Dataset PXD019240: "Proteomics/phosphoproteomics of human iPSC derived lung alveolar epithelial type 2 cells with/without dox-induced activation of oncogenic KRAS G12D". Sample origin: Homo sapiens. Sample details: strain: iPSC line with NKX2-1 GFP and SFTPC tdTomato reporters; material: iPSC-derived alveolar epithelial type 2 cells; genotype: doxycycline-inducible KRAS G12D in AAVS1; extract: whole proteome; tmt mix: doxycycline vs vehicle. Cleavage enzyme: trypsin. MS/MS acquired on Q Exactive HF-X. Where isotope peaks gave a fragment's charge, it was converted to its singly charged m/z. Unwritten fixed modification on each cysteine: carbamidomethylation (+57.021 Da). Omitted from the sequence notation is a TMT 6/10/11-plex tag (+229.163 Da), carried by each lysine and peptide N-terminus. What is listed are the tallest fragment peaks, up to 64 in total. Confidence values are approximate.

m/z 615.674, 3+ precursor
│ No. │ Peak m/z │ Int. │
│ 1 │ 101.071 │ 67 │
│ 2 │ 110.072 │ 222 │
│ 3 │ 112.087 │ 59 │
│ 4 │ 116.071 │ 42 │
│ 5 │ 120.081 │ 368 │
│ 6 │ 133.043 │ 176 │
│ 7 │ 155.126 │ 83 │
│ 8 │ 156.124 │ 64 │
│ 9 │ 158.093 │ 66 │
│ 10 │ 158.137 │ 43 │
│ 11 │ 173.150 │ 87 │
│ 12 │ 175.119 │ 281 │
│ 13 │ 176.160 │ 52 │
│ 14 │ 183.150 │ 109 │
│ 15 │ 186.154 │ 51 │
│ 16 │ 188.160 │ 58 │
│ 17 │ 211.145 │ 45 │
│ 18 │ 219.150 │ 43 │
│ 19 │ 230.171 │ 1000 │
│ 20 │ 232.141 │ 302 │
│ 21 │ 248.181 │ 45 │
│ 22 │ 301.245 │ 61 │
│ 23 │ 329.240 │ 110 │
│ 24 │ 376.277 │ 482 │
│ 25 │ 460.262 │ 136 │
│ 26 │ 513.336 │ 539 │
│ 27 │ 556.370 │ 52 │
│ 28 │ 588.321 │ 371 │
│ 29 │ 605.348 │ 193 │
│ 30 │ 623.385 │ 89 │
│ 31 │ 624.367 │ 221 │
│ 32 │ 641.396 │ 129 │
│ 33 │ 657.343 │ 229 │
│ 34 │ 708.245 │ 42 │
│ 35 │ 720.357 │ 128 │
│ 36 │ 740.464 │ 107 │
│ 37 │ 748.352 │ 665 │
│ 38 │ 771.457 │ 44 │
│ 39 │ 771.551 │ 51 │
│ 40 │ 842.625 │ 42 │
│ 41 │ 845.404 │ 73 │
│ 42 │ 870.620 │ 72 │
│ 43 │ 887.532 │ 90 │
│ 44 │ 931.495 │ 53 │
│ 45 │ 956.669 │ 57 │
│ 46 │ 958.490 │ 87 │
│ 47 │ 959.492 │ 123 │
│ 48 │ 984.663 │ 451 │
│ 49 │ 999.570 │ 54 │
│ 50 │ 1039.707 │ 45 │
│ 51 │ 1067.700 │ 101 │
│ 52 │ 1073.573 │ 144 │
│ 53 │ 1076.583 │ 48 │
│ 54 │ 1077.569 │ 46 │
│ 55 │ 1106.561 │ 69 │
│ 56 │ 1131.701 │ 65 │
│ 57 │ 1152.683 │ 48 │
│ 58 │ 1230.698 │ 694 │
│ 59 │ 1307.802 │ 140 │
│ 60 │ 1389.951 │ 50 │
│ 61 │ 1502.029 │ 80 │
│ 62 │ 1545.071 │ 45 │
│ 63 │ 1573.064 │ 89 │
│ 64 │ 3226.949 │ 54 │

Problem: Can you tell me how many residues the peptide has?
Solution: 11 residues long.

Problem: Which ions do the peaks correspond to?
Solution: 376.277 is y1 +K, 513.336 is y2 +H, 641.396 is y3 +Q, 740.464 is y4 +V, 887.532 is y5 +F, 460.262 is b2 +TE, 588.321 is b3 +Q, 748.352 is b4 +C, 845.404 is b5 +P, 958.490 is b6 +L, 623.385 is y3-18, 624.367 is y3-17, 720.357 is a4, 101.071 is imm Q, 110.072 is imm H, 120.081 is imm F, 133.043 is imm C(cam), 230.171 is tag ion

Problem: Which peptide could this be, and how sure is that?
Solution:
* TEQCPLFVQHK | 0.99

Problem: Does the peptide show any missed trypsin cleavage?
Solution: None.

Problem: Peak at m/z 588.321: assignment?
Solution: Assignment for m/z 588.321: b3, i.e. the first 3 residues (TEQ), charge 1+.